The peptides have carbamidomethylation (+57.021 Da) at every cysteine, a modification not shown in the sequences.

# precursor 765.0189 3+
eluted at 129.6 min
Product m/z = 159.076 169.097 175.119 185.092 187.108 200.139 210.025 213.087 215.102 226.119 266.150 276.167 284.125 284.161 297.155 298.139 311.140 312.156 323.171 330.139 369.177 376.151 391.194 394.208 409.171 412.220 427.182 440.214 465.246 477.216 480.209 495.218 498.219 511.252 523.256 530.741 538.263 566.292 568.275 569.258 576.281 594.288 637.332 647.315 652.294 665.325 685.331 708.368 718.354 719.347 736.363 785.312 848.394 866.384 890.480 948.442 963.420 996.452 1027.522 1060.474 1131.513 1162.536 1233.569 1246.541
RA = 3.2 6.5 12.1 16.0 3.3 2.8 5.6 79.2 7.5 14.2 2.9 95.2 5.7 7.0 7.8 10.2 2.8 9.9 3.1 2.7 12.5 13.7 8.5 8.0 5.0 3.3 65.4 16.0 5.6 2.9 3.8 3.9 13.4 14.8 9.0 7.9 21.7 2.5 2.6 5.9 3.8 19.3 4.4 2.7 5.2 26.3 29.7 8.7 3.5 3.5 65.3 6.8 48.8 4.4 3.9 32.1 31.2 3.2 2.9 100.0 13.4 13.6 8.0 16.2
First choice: APQPAEAAPDVDAPDYFFDTR - 0.99
PTMs: none; Elemental formula: C103H145N25O35; Calculated mass: 2292.0335 Da; Bonds covered: 18 of 20; Source protein: Uncharacterized protein (LtaPh_1601400, A0A640KCE2); Taxon: Leishmania tarentolae; Observed mass: 2292.035 Da; Order not fixed by the main ion series: A1-P2, P9-D10
Explained peaks: b2 = 169.097, y1 = 175.119, int(PD-CO) = 185.092, int(DV-CO) = 187.108, int(PD) = 213.087, int(DV) = 215.102, int(PQ) = 226.119, y2 = 276.167, int(APD) = 284.125, b3 = 297.155, int(PAE) = 298.139, int(YF) = 311.140, int(PDV) = 312.156, int(PQP) = 323.171, int(PAEA) = 369.177, int(PDY) = 376.151, y3 = 391.194, b4 = 394.208, int(PDVD) = 427.182, int(PAEAA) = 440.214, b5 = 465.246, int(PDVDA) = 498.219, y8²⁺ = 530.741, y4 = 538.263, a6 = 566.292, b6-H2O = 576.281, b6 = 594.288, a7 = 637.332, b7-H2O = 647.315, b7 = 665.325, y5 = 685.331, a8 = 708.368, b8-H2O = 718.354, b8 = 736.363, int(PDYFFD) = 785.312, y6 = 848.394, b10 = 948.442, y7 = 963.420, y8 = 1060.474, y9 = 1131.513, b12 = 1162.536, b13 = 1233.569, y10 = 1246.541

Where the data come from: The study's record names Leishmania tarentolae and Trypanosoma cruzi cruzi. Proteolytic enzyme: trypsin. Instrument and fragmentation method: Q Exactive, HCD.